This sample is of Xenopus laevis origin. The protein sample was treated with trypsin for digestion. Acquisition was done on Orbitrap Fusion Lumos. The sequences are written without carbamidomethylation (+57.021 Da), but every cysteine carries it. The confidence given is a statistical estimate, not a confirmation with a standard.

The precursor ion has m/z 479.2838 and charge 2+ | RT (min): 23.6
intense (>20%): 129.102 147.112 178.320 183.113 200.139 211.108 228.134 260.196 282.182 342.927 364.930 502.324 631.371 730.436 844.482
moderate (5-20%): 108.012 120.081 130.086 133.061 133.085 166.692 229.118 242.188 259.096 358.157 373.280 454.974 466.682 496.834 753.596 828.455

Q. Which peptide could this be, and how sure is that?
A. LNVEELLK (high)

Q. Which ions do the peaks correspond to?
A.
ion	m/z
y1-H2O	129.10
y1-NH3	130.09
y1	147.11
a2	200.14
b2-NH3	211.11
b2	228.13
internal VE	229.12
y2-H2O	242.19
y2	260.20
y3	373.28
y4	502.32
y5	631.37
y6	730.44
y7	844.48

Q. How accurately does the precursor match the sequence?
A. Error -1.3 ppm vs. calculated m/z 479.2844.

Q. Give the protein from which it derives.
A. Protein ELYS (ahctf1, Q5U249), residues 901 to 908; number of other genes with the same peptide: 5.

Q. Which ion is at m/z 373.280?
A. m/z 373.280, ion y3, the last 3 residues (LLK), charge 1+.